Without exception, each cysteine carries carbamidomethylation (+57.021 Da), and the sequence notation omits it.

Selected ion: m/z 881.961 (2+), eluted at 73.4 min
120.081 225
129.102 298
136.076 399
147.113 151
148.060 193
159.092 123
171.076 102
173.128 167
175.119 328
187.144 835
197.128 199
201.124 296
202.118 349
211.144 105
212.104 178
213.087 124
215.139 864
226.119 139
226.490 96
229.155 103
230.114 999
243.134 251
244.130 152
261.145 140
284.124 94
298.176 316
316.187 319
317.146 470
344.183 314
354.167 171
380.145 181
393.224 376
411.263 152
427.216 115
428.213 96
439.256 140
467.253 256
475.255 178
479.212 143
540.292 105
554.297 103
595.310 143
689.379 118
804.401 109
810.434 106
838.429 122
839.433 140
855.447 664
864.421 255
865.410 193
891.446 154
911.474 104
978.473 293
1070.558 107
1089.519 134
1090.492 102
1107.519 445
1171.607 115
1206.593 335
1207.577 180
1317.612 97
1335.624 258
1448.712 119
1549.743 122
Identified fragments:
m/z 148.060: y1+
m/z 261.145: y2+
m/z 855.447: y8+
m/z 1070.558: y10+
m/z 1171.607: y11+
m/z 201.124: b2+
m/z 479.212: b4+
m/z 243.134: y2-H2O+
m/z 891.446: b8-NH3+
m/z 173.128: a2+
m/z 136.076: Y immonium
Shortlist:
1. VTYDLTSKPPGTIELE - 0.90
PTMs: none
Monoisotopic mass: 1761.9036 Da
Matched intensity: 18%
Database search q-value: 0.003
Order not shown by the fragments: V1-T2, Y3-D4, S7-K8, P9-E14

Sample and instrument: The sample derives from Sporothrix sp. Digestion protease: trypsin. Which instrument and fragmentation? Orbitrap Exploris 480 and HCD.